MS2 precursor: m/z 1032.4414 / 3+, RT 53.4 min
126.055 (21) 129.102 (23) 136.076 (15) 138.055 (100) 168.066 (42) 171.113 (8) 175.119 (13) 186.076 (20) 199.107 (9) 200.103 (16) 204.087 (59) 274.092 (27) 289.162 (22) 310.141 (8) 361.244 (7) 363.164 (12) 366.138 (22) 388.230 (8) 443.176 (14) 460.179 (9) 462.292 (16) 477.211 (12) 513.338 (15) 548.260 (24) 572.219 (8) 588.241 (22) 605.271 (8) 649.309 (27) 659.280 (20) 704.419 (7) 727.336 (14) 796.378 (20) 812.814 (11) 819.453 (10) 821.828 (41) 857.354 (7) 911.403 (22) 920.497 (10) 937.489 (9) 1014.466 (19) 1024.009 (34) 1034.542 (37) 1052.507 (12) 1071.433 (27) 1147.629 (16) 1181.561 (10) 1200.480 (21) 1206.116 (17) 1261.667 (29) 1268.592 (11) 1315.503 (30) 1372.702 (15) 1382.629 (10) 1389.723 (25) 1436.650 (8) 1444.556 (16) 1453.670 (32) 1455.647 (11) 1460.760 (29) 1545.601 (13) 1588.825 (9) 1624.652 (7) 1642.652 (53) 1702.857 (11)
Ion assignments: 175.119 y1+ +R | 289.162 y2+ +N | 388.230 y3+ +V | 548.260 y4+ +C[Carbamidomethyl] | 649.309 y5+ +T | 796.378 y6+ +F | 911.403 y7+ +D | 1071.433 y8+ +C[Carbamidomethyl] | 1200.480 y9+ +E | 1315.503 y10+ +D | 1444.556 y11+ +E | 1545.601 y12+ +T | 1642.652 y13+ +P | 821.828 y13++ | 857.354 y14++ +A | 513.338 b5+ | 937.489 b8+ +TC[Carbamidomethyl]Y | 1052.507 b9+ +D | 1181.561 b10+ +E | 1268.592 b11+ +S | 1382.629 b12+ +N | 1453.670 b13+ +A | 727.336 b13++ | 1624.652 y13-H2O+ | 812.814 y13-H2O++ | 1436.650 b13-NH3+ | 443.176 PTED internal | 572.219 PTEDE internal | 136.076 imm(Y)
Hits:
  KVATITC[Carbamidomethyl]YDESNAPTEDEC[Carbamidomethyl]DFTC[Carbamidomethyl]VNR, probability 99%
Mods: carbamidomethylation on C7, carbamidomethylation on C19 and carbamidomethylation on C23; Calculated monoisotopic mass: 3094.2954 Da; Mass error: +2.2 ppm; Bond coverage: 19 of 25; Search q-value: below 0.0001; Neutral mass: 3094.302 Da
Probable second peptide in the scan: QAYNQAQNINTDEITTLK [z=2] - 200.103 b2+ | 361.244 y3+ | 363.164 b3+ | 462.292 y4+ | 477.211 b4+ | 605.271 b5+ | 704.419 y6+ | 819.453 y7+ | 920.497 y8+ | 1034.542 y9+ | 1147.629 y10+ | 1261.667 y11+ | 1389.723 y12+ | 1460.760 y13+ | 1588.825 y14+ | 1702.857 y15+

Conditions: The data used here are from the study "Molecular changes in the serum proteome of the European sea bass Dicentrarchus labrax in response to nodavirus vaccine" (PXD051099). The sample was obtained from Dicentrarchus labrax. Cleaved with trypsin. Acquired on Orbitrap Exploris 480.